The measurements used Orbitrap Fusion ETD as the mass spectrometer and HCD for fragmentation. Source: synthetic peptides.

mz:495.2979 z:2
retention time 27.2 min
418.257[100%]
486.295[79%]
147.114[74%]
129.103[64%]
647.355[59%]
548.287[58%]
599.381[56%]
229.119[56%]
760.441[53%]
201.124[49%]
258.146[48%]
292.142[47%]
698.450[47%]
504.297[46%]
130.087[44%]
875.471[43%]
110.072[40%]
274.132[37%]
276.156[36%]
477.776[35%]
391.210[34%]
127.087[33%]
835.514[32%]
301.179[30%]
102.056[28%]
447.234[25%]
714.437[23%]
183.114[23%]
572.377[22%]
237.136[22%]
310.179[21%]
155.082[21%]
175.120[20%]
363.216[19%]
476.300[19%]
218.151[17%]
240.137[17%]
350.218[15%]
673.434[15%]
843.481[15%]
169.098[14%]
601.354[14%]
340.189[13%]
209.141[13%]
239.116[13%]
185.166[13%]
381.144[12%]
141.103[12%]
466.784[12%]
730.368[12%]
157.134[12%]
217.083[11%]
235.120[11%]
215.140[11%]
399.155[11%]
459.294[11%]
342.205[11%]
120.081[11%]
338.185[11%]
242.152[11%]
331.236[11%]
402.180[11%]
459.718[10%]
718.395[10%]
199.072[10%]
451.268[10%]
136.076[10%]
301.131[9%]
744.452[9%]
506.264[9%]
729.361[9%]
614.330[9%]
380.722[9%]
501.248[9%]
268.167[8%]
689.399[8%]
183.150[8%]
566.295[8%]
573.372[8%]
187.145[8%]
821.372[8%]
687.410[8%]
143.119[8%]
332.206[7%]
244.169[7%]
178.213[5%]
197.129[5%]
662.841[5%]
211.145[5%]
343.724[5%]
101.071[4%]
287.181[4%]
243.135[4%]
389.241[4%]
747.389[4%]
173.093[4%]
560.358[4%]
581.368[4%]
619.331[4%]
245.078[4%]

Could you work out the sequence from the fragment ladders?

The precursor is at m/z 495.2979, its charge is 2+, and its neutral mass is 988.581 Da.

Stepping through the y ions from the C-terminus, beginning from water plus a proton (19.018):
y1 147.114: +128.096 = K
y2 276.156: +129.042 = E
y3 389.241: +113.085 = L/I
y4 486.295: +97.054 = P
y5 599.381: +113.086 = L/I
y6 698.450: +99.069 = V
y7 835.514: +137.064 = H
Between the last y ion and the whole peptide (MH+): 154.07 = tentatively G + P, order unknown

Beginning at a proton (1.007), read the b ions from the N-terminus:
b2 155.082: +154.075 = tentatively G + P, order unknown
b3 292.142: +137.060 = H
b4 391.210: +99.068 = V
b5 504.297: +113.087 = L/I
b6 601.354: +97.057 = P
b7 714.437: +113.083 = L/I
b8 843.481: +129.044 = E
Subtracting water and the last b ion from MH+: 128.10 = K

Partial sequence: [154.075 Da]HVLPLEK. Leu and Ile weigh the same, so both are written L.

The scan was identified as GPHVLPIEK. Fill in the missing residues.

The gap of 154.075 is GP, calculated 154.074.
Its calculated mass is 988.571 Da, and the precursor gives 988.581.

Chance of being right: 99%
Peaks accounted for: y1 = 147.114; y2 = 276.156; y3 = 389.241; y4 = 486.295; y5 = 599.381; y6 = 698.450; y7 = 835.514; y7^2+ = 418.257; y8^2+ = 466.784; b2 = 155.082; b3 = 292.142; b4 = 391.210; b5 = 504.297; b6 = 601.354; b6^2+ = 301.179; b7 = 714.437; b8 = 843.481; y1-H2O = 129.103; y1-NH3 = 130.087; y2-H2O = 258.146; y5-H2O = 581.368; b3-H2O = 274.132; a2 = 127.087; a4 = 363.216; a5 = 476.300; int. LP-CO = 183.150; int. HV-CO = 209.141; int. LP = 211.145; int. IE-CO = 215.140; int. PH = 235.120; int. HV = 237.136; int. IE = 243.135; int. PIE = 340.189; int. HVL = 350.218; E immonium = 102.056; H immonium = 110.072